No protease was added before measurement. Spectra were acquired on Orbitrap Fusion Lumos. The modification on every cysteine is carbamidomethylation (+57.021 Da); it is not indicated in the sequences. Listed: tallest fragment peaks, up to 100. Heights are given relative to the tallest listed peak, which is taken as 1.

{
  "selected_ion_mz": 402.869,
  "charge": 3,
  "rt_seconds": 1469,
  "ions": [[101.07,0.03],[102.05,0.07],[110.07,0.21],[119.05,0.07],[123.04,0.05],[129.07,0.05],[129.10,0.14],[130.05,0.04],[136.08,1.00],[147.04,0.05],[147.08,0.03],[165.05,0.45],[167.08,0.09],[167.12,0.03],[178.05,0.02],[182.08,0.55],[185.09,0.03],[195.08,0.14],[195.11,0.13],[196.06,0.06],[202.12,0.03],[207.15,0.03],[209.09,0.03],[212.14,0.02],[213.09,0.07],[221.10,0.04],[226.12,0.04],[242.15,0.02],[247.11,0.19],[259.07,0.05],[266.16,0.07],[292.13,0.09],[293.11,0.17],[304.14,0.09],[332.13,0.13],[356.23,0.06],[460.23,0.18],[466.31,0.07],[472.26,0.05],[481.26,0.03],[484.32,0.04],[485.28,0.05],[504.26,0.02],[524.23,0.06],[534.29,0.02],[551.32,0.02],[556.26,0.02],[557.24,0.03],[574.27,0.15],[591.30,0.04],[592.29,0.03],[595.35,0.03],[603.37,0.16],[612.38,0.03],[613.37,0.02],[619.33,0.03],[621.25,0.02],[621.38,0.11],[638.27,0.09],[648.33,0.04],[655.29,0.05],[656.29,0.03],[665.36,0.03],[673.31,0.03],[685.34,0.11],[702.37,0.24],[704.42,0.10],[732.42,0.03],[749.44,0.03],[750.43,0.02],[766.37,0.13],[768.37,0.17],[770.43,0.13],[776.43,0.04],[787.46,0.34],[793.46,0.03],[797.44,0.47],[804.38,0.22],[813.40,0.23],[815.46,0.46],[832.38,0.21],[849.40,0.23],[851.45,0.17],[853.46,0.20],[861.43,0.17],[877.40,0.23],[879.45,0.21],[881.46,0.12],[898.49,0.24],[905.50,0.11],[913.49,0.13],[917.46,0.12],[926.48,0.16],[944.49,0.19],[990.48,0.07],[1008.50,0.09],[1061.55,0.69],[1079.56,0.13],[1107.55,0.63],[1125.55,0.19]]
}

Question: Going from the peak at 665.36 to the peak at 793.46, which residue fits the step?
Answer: Gap: 128.10 | Match: lysine (K) | Residue mass: 128.09

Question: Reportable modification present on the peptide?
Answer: Modified: yes (oxidation on M2).

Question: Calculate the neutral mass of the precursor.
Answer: 1205.585 Da [(m/z − 1.00728) × 3].

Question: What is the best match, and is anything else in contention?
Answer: EM(+15.99)HKNKLQY [99%]

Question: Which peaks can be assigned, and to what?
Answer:
182.08,y1+ +Y
551.32,y4+ +KLQ
665.36,y5+ +N
793.46,y6+ +K
656.29,b5+
292.13,y2-H2O+
293.11,y2-NH3+
534.29,y4-NH3+
648.33,y5-NH3+
776.43,y6-NH3+
913.49,y7-NH3+
213.09,b2-CH4SO+
259.07,b2-H2O+
524.23,b4-H2O+
638.27,b5-H2O+
766.37,b6-H2O+
879.45,b7-H2O+
1008.50,b8-NH3+
504.26,b8-H2O++
102.05,a1+
356.23,int NKL
484.32,int KNKL
101.07,Imm-Q
110.07,Imm-H
136.08,Imm-Y

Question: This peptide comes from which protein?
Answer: DNA-dependent protein kinase catalytic subunit (PRKDC, P78527, Homo sapiens), residues 332 to 340.

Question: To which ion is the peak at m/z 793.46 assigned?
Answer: The identity of the m/z 793.46 peak is y6+: the last 6 residues (KNKLQY), charge 1+.

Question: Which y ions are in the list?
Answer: y1, y4, y5 and y6.

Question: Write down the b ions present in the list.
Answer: b5.